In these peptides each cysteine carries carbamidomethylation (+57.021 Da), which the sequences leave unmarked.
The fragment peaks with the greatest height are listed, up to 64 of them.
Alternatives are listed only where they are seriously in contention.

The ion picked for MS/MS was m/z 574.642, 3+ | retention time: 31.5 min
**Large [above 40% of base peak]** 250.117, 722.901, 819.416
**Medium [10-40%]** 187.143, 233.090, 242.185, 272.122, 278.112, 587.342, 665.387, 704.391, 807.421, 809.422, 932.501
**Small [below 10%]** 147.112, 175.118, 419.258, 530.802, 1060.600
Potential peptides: {"NYDGVLKIDGEVGSKK": 0.99}
Modifications: none
Calculated mass: 1720.8996 Da
Bonds covered: 9 of 15
Precursor neutral mass: 1720.904 Da
Residues whose order the peaks leave open: N1-Y2, G4-V5, G10-V12, G13-K15
Annotation: y1 at 147.11, int(LK) at 242.19, a2 at 250.12, int(DGV) at 272.12, b2 at 278.11, y4 at 419.26, y10(2+) at 530.80, y11(2+) at 587.34, y13(2+) at 665.39, y7 at 704.39, y14(2+) at 722.90, y8 at 819.42, y9 at 932.50, y10 at 1060.60

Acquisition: Shotgun palaeoproteomics of ancient human dental calculus from Mongol-era elite individuals in permafrost burials was used to detect dietary proteins, especially milk proteins from yak, horse, cattle and sheep/goat. Calculus from 11 adult individuals was analysed, one run per individual, with no experimental groups. The sample: organism: Homo sapiens; material: dental calculus (archaeological); extract: SP3 protein extraction, trypsin digest. Peptides were produced with trypsin as the protease.